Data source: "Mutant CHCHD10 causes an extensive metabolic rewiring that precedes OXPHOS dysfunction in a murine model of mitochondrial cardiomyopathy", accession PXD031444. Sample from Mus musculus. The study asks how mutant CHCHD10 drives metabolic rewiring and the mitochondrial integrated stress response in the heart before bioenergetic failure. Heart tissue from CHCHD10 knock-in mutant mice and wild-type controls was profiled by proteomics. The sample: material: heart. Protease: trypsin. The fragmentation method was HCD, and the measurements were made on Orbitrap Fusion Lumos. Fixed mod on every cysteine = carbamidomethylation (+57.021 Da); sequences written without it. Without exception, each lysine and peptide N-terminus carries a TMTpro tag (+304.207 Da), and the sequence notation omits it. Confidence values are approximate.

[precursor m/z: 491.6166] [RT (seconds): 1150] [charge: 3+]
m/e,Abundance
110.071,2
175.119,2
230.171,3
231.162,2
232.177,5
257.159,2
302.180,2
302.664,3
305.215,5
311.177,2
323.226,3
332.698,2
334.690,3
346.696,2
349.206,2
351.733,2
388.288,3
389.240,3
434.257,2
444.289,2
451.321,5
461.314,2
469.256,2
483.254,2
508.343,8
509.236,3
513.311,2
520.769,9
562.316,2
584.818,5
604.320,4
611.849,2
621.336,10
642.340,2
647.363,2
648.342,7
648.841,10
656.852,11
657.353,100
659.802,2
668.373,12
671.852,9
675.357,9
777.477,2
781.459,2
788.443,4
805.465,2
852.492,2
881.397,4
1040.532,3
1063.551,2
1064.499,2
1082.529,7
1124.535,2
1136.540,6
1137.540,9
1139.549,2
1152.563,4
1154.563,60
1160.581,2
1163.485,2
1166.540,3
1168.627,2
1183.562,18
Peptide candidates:
- RCAICGK | confident
PTMs: only the fixed ones
Precursor error: +2.1 ppm
Share of listed intensity explained: 17%
Taxon: Mus musculus
Precursor neutral mass: 1471.828 Da
Residues the ladder does not order: none
Matched peaks: y(1) 451.321; y(2) 508.343; y(3) 668.373; y(3)++ 334.690; y(4) 781.459; y(5) 852.492; b(1) 461.314; b(1)++ 231.162; b(2)++ 311.177; b(3)++ 346.696; b(4) 805.465; b(5)++ 483.254; b(2)-NH3 604.320; b(2)-NH3++ 302.664; b(3)-NH3 675.357; b(4)-NH3 788.443; a(4) 777.477; tag ion 305.215